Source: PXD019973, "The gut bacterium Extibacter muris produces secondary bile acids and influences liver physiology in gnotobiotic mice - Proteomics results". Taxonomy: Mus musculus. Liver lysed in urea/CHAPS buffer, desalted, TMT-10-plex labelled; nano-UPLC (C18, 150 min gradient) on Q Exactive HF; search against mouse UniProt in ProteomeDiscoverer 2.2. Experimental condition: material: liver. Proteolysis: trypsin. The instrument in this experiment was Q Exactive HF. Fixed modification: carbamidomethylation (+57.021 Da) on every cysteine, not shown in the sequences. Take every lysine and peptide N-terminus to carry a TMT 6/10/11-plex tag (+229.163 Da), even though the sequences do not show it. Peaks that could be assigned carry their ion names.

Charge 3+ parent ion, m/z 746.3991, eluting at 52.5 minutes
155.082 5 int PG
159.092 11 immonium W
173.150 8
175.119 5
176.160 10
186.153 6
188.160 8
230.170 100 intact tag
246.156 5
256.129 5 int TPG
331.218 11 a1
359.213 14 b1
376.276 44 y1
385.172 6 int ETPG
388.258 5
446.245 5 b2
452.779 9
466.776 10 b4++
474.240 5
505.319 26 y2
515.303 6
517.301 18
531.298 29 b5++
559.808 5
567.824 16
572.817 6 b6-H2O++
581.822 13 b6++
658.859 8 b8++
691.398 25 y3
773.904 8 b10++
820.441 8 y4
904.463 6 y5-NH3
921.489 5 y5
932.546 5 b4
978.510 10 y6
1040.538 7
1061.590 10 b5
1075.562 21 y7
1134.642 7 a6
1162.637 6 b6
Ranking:
1. ESKEETPGTEWEK: 0.99
Modified residues: only the fixed ones; Intensity explained: 78%; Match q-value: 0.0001; From protein: Clathrin light chain B (Cltb, Q6IRU5); Residues: 182-194; Taxon: Mus musculus; Measured neutral mass: 2236.175 Da; Residues the ladder does not order: K3-E4